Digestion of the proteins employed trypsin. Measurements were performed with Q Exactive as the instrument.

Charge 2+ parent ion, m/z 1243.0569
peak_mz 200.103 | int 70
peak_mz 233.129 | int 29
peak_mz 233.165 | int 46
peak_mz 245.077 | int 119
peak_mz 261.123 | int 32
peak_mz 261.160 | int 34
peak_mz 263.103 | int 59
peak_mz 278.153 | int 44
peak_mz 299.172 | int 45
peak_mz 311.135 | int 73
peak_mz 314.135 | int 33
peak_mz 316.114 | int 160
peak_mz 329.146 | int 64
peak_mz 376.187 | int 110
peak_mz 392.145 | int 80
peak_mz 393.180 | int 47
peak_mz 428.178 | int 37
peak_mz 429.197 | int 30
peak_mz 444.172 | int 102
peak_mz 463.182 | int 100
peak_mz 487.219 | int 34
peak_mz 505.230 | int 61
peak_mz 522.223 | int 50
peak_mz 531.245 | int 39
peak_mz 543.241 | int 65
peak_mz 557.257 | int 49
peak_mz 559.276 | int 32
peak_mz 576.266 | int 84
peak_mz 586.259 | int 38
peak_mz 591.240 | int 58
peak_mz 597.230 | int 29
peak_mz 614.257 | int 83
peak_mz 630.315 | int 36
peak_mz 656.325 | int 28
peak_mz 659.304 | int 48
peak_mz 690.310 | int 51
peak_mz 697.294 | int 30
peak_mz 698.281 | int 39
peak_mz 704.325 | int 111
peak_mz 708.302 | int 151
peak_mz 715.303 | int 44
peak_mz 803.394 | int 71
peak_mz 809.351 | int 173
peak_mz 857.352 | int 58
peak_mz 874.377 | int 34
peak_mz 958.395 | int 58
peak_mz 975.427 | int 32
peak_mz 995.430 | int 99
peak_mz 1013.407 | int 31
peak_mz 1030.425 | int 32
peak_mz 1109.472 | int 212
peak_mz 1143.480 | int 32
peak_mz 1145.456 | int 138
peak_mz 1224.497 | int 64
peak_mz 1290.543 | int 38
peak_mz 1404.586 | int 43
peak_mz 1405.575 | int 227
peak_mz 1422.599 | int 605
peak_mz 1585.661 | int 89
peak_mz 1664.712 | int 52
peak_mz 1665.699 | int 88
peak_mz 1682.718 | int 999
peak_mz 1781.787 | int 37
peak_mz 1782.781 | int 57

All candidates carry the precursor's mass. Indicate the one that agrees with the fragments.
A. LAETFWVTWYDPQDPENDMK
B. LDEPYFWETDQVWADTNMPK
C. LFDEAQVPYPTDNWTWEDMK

C
Series b and y, matched ions: 2 for A, 0 for B and 18 for C.

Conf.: 0.99
Matched peaks: 278.15 y2, 393.18 y3, 522.22 y4, 708.30 y5, 809.35 y6, 995.43 y7, 1109.47 y8, 1224.50 y9, 1422.60 y11, 1585.66 y12, 1682.72 y13, 1781.79 y14, 261.16 b2, 376.19 b3, 505.23 b4, 576.27 b5, 704.33 b6, 803.39 b7, 261.12 y2-NH3, 1404.59 y11-H2O, 1405.58 y11-NH3, 1664.71 y13-H2O, 1665.70 y13-NH3, 487.22 b4-H2O, 233.17 a2, 200.10 int AQ, 245.08 int DE, 263.10 int FD, 299.17 int AQV, 311.14 int EAQ-H2O, 314.14 int PTD, 316.11 int DEA, 329.15 int EAQ, 392.15 int FDE, 428.18 int PTDN, 444.17 int DEAQ, 463.18 int FDEA, 614.26 int PTDNW, 715.30 int PTDNWT, 1782.78 y14 M+1